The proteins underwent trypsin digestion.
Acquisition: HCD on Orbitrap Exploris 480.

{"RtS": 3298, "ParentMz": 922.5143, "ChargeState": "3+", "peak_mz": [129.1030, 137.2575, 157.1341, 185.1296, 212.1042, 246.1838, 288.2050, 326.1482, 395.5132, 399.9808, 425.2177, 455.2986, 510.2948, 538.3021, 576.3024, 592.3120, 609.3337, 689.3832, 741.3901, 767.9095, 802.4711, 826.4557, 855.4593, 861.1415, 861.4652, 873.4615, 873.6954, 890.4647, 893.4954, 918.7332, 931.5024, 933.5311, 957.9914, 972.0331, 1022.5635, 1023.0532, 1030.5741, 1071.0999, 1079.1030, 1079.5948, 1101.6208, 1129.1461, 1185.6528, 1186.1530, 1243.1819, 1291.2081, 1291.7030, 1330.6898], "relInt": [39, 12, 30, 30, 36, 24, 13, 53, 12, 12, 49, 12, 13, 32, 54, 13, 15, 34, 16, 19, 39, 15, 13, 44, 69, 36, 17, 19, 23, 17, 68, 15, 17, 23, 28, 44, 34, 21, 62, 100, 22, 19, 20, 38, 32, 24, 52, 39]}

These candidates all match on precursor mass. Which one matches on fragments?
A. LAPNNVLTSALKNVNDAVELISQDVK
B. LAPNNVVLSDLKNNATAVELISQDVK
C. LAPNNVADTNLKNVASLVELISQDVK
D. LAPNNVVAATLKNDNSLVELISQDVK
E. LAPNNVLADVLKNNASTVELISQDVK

Choose A, LAPNNVLTSALKNVNDAVELISQDVK. Tally of matched b and y ions: 15 for A, 12 for B, 11 for C, 11 for D and 12 for E.

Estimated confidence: 0.99
Annotation: y1-H2O (129.10), a2 (157.13), b2 (185.13), y2 (246.18), internal PNN (326.15), internal PNNV (425.22), internal LKNV (455.30), internal PNNVL (538.30), y5 (576.30), b6-NH3 (592.31), b6 (609.33), y6 (689.38), y7 (802.47), y24^3+ (861.14), y8 (931.50), y18^2+ (972.03), y19^2+ (1022.56), y9 (1030.57), y20^2+ (1079.10), y10 (1101.62), y22^2+ (1185.65), y22^2+ isotope (1186.15), y24^2+ (1291.21), y24^2+ isotope (1291.70), y12 (1330.69)